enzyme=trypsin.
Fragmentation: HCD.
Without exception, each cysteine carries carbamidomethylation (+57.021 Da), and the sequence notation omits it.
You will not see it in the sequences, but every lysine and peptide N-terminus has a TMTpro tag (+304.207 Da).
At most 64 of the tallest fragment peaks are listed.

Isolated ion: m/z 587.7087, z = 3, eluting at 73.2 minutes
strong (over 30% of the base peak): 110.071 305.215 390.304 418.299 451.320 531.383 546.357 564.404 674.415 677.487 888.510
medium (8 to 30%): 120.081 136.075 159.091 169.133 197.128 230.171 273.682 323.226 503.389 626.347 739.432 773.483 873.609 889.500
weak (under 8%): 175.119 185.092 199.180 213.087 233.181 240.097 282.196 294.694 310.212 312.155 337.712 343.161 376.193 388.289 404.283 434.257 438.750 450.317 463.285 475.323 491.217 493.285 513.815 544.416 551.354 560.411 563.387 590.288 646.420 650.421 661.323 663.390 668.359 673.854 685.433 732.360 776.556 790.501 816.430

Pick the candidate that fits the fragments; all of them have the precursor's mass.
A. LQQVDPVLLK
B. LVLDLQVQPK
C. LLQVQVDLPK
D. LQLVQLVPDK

Answer: A
Number of matched b and y ions: 10 for A, 2 for B, 3 for C and 4 for D.

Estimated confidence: confident
Peaks accounted for: [(169.133, "int(PV-CO)"), (185.092, "int(DP-CO)"), (197.128, "int(PV)"), (213.087, "int(DP)"), (305.215, "whole tag"), (310.212, "int(PVL)"), (312.155, "int(VDP)"), (343.161, "int(QVD)"), (390.304, "a1"), (418.299, "b1"), (451.320, "y1"), (546.357, "b2"), (564.404, "y2"), (646.420, "a3"), (674.415, "b3"), (677.487, "y3"), (773.483, "b4"), (776.556, "y4"), (873.609, "y5"), (888.510, "b5")]